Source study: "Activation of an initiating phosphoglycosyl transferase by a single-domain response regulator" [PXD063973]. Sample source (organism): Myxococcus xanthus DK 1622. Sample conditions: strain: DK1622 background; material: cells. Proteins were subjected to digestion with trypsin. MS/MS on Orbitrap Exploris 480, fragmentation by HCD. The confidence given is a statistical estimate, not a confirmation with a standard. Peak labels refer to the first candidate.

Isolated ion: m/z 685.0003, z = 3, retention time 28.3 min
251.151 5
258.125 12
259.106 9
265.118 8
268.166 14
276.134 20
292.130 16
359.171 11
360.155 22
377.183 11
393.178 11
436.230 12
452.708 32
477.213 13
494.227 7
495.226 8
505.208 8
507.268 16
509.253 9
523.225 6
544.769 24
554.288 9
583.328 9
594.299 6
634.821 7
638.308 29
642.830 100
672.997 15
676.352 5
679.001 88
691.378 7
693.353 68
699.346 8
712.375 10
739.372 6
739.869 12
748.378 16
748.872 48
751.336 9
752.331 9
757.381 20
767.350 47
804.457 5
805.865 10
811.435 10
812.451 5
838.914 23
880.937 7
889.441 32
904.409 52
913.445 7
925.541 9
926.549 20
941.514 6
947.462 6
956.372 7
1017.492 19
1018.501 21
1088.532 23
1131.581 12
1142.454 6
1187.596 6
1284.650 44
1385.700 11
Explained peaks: 436.23 y4, 507.27 y5 +A, 638.31 y6 +M, 767.35 y7 +E, 904.41 y8 +H, 452.71 y8++, 1017.49 y9 +L, 509.25 y9++, 1088.53 y10 +A, 544.77 y10++, 1187.60 y11 +V, 594.30 y11++, 1284.65 y12 +P, 642.83 y12++, 1385.70 y13 +T, 693.35 y13++, 757.38 y14++ +Q, 838.91 y15++ +Y, 889.44 y16++ +T, 276.13 b2 +QF, 377.18 b3 +T, 748.38 y14-H2O++, 748.87 y14-NH3++, 258.13 b2-H2O, 259.11 b2-NH3, 359.17 b3-H2O, 360.16 b3-NH3, 751.34 b6-H2O, 752.33 b6-NH3, 947.46 b8-H2O, 1018.50 b9-H2O, 1131.58 b10-H2O, 634.82 b11-H2O++, 699.35 b12-H2O++, 679.00 precursor-H2O+++, 251.15 internal-LH, 265.12 internal-TY, 268.17 internal-PVA, 292.13 internal-YQ, 393.18 internal-TYQ, 494.23 internal-TYQT
Suggested sequence: QFTYQTPVALHEMAGGFR (99%)
Elemental formula: C93H137N25O26S; Monoisotopic mass: 2051.9887 Da; Precursor mass error: -4.7 ppm; Explained intensity: 83%; Bond coverage: 13 of 17; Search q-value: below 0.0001; Protein: DUF2378 family protein (MXAN_0658, Q1DEJ7); Protein's organism: Myxococcus xanthus
Likely also present: DSLHEQDMWVVEGLTHR/3 at m/z 684.66, with 583.33 y5, 712.38 y6, 956.37 b8, 1142.45 b9